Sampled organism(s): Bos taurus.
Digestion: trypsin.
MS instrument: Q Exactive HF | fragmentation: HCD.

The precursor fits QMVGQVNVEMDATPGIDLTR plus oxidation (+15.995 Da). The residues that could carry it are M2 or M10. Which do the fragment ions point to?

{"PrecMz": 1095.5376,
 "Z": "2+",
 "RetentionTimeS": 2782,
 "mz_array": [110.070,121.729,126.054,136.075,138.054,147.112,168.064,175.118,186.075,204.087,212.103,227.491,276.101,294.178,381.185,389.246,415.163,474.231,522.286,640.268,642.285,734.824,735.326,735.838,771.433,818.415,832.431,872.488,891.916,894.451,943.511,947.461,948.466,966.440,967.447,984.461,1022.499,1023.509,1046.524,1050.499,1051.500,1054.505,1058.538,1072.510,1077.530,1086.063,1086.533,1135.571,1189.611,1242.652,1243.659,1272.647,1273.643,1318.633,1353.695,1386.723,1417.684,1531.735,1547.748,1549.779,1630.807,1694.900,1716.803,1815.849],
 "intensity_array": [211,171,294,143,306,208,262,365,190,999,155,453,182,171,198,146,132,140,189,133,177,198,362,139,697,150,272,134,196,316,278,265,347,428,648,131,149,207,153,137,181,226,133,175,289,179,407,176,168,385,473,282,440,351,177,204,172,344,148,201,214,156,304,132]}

QM[Oxidation]VGQVNVEMDATPGIDLTR, modified at M2. Evidence: y12 at 1318.633, y14 at 1531.735 and y15 at 1630.807. Fits M2. Does not fit M10.

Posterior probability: 0.90
Peaks accounted for: {"175.12": "y1", "212.10": "b2-CH4SO", "276.10": "b2", "389.25": "y3", "415.16": "b4-NH3", "642.29": "b6-NH3", "771.43": "y7", "872.49": "y8", "943.51": "y9", "984.46": "b9-NH3", "1022.50": "y19-H2O(2+)", "1058.54": "y10", "1086.53": "precursor-H2O(2+)", "1189.61": "y11", "1318.63": "y12", "1417.68": "y13", "1531.74": "y14", "1630.81": "y15"}